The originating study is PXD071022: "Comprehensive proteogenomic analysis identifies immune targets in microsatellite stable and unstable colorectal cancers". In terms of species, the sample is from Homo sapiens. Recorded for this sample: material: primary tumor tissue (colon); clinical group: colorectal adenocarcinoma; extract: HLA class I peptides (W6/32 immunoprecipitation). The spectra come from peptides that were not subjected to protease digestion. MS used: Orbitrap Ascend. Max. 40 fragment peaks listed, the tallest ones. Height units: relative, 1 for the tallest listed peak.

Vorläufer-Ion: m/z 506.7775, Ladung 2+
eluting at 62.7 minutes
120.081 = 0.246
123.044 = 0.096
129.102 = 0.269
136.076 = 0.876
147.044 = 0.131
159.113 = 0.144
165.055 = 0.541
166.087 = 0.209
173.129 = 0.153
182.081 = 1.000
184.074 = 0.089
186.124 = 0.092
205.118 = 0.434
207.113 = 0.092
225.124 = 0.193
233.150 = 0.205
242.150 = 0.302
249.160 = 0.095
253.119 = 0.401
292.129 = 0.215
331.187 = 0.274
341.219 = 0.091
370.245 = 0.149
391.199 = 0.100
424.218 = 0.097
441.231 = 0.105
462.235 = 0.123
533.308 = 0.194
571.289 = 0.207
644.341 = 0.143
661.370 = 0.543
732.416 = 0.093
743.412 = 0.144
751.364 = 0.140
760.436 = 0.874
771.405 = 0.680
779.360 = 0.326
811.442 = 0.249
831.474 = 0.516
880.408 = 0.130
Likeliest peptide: GKALYQVAY
Estimated probability: 99%
Error: +1.5 ppm
Bonds covered: 6 of 8
Protein: Prenylcysteine oxidase 1-like (PCYOX1L, Q8NBM8)
Position in protein: 276-284
Labelled peaks:
Imm-Y: 136.08
y1: 182.08
b2: 186.12
y2: 253.12
internal-YQ: 292.13
b6^2: 331.19
b4: 370.25
internal-YQV: 391.20
y4-18: 462.24
b5: 533.31
b6-17: 644.34
b6: 661.37
b7-17: 743.41
b7: 760.44
b8: 831.47